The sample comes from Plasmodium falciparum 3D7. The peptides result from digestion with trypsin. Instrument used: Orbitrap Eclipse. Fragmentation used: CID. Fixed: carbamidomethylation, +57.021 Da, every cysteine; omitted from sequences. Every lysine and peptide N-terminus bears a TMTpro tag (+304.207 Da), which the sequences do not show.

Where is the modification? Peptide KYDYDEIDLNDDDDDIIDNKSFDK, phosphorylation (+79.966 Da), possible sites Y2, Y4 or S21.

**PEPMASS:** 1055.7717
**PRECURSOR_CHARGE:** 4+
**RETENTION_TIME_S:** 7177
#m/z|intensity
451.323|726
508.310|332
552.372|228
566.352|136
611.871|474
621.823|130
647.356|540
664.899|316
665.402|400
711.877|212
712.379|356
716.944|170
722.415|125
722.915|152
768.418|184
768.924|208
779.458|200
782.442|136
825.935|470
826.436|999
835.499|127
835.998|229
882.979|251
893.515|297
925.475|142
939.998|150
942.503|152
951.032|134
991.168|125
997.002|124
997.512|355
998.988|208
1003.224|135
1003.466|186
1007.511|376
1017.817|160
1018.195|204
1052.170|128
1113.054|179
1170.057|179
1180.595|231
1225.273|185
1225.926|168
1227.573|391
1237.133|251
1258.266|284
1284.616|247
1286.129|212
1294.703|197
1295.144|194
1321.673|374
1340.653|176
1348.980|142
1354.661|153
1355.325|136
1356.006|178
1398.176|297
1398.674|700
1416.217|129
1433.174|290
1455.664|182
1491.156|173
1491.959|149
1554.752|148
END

Looking at b5 2+ at 647.356, b6 2+ at 711.877 and b8 2+ at 825.935, the match is with S21, not with Y4. It is S21, and not Y2, that fits b3 2+ at 508.310, b5 2+ at 647.356 and b8 2+ at 825.935. It sits on S21: KYDYDEIDLNDDDDDIIDNKS(ph)FDK.

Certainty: very strong
Labelled peaks:
y1 451.323
b3 2+ 508.310
y2 566.352
b5 2+ 647.356
y6-H3PO4 2+ 664.899
y6-H3PO4 2+ isotope 665.402
b6 2+ 711.877
b6 2+ isotope 712.379
y7-H3PO4 2+ 722.415
y7-H3PO4 2+ isotope 722.915
b7 2+ 768.418
b7 2+ isotope 768.924
y4-H3PO4 782.442
b8 2+ 825.935
y9-H3PO4 2+ 835.499
y9-H3PO4 2+ isotope 835.998
y5-H2O 1294.703